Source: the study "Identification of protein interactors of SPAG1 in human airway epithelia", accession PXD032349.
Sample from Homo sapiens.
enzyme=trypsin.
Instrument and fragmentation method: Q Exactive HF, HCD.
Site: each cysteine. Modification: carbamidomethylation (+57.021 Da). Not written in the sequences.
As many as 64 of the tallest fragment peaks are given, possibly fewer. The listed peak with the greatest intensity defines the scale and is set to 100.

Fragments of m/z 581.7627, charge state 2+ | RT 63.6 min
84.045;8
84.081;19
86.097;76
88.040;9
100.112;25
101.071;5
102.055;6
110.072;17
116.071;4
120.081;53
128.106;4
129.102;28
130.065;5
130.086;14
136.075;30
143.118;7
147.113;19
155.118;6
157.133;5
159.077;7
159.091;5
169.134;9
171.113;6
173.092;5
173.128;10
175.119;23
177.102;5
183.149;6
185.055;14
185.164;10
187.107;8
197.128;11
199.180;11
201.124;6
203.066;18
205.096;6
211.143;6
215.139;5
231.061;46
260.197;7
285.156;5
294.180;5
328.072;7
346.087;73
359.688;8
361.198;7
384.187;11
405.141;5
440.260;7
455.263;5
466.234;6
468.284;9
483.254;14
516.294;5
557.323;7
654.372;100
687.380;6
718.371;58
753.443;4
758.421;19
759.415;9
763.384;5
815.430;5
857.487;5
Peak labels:
m/z 175.119: y1 +R
m/z 361.198: y2 +W
m/z 718.371: y5 +PLM[+15.9949]
m/z 359.688: y5(2+)
m/z 231.061: b2 +DD
m/z 346.087: b3 +D
m/z 557.323: y4-CH4SO
m/z 654.372: y5-CH4SO
m/z 753.443: y6-CH4SO
m/z 88.040: a1
m/z 203.066: a2
m/z 86.097: Imm-L/I
m/z 159.091: Imm-W
Suggested sequence: DDDVPLM[+15.9949]WR [secure, 99%]
Calculated monoisotopic mass: 1161.5125 Da | Precursor mass error: -1.4 ppm | Explained intensity: 46% | Bonds covered: 5 of 8 | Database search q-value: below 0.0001 | Taxon: Homo sapiens | Order not shown by the fragments: P5-M7